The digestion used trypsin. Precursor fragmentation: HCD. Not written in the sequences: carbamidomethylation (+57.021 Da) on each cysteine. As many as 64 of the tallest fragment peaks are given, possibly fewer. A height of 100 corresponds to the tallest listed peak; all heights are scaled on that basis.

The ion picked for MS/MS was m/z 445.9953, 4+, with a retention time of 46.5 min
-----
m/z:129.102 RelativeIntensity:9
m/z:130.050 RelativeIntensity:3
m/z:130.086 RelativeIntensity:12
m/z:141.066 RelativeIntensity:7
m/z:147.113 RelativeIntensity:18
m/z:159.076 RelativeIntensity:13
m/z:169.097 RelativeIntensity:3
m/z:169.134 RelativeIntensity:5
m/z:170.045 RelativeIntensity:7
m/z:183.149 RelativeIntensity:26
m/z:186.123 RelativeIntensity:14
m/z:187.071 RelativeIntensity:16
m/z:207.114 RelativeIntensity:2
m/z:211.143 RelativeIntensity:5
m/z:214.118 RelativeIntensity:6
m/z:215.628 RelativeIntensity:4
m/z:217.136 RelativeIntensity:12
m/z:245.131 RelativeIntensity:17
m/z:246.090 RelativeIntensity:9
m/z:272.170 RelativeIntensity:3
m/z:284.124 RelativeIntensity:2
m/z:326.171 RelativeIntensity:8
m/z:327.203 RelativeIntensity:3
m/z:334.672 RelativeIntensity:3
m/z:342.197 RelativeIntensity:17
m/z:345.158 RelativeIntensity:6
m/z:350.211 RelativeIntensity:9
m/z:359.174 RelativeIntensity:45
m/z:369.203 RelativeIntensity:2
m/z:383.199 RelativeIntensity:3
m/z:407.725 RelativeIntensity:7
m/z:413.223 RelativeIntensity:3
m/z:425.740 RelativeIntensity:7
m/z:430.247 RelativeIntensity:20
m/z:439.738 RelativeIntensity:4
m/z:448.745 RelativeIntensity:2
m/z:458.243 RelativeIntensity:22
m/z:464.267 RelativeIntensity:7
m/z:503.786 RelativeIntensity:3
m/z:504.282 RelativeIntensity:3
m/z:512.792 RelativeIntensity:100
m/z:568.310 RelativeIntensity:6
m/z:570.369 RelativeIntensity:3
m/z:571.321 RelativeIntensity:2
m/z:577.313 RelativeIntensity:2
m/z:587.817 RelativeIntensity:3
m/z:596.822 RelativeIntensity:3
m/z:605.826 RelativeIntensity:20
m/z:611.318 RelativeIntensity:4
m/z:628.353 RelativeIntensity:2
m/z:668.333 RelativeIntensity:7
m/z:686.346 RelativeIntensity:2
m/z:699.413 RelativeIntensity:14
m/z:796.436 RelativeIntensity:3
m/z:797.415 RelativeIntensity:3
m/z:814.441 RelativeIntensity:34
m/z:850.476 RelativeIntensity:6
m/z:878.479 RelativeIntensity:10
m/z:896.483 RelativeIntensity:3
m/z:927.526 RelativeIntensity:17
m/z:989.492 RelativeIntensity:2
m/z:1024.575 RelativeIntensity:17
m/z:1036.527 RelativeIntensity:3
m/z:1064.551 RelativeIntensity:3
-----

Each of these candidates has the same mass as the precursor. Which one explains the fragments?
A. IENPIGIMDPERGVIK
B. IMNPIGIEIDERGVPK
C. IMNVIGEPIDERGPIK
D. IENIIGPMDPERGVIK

It is C, IMNVIGEPIDERGPIK. b and y ions matched: 1 for A, 4 for B, 18 for C and 1 for D.

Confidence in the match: near certain
Marked peaks: 512.792 y9++, 359.174 b3, 814.441 y7, 183.149 int(PI-CO), 458.243 b4, 430.247 a4, 605.826 y11++, 147.113 y1, 1024.575 y9, 342.197 y9+++, 927.526 y8, 245.131 b2, 187.071 int(GE), 699.413 y6, 186.123 int(NV-CO), 159.076 int(GE-CO), 130.086 y1-NH3, 217.136 a2, 129.102 y1-H2O, 246.090 int(MN), 350.211 y6++, 326.171 int(PID), 464.267 y8++, 407.725 y7++, 668.333 int(PIDERG), 568.310 y10-H2O++, 214.118 int(NV), 345.158 int(MNV), 211.143 int(PI), 611.318 b6-NH3, 596.822 y11-H2O++, 797.415 y7-NH3, 327.203 int(NVI), 570.369 y5, 503.786 y9-H2O++, 504.282 y9-NH3++, 1064.551 b10-H2O, 796.436 y7-H2O, 571.321 b5, 284.124 int(GEP), 628.353 b6, 577.313 y10++